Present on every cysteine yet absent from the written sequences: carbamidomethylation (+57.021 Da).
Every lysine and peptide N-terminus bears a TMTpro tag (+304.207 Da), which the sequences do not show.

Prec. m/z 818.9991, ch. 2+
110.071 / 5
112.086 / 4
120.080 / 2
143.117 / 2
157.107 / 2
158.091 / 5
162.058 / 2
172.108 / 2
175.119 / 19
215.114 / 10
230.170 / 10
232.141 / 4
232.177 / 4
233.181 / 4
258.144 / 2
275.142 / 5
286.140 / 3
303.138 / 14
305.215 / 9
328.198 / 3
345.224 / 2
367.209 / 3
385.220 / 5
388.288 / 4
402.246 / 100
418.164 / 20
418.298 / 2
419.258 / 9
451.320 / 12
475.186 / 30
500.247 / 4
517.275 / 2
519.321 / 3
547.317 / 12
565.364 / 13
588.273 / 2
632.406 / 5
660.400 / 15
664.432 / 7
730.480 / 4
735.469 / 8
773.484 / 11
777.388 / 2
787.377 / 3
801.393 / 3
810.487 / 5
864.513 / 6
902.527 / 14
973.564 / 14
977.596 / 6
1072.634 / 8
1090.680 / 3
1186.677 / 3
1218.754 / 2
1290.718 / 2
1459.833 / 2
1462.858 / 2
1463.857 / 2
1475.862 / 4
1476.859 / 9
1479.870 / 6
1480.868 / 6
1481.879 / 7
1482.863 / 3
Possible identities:
* NQLLEAVNK (near certain)
Modifications: only the fixed ones | Error: +1.9 ppm | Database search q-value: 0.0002 | Residues the ladder does not order: none
Explained peaks: whole tag 305.215, b1 419.258, y1 451.320, a2 519.321, b2 547.317, y2 565.364, a3 632.406, b3 660.400, y3 664.432, y4 735.469, b4 773.484, parent-NH3++ 810.487, y5 864.513, b5 902.527, b6 973.564, y6 977.596, b7 1072.634, y7 1090.680, b8 1186.677

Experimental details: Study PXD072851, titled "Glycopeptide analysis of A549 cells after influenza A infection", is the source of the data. Recorded for this sample: organism: Homo sapiens; influenza A virus; strain: A549; material: cells; fraction: F14. Digestion of the proteins employed trypsin. Note that fragmentation was by HCD.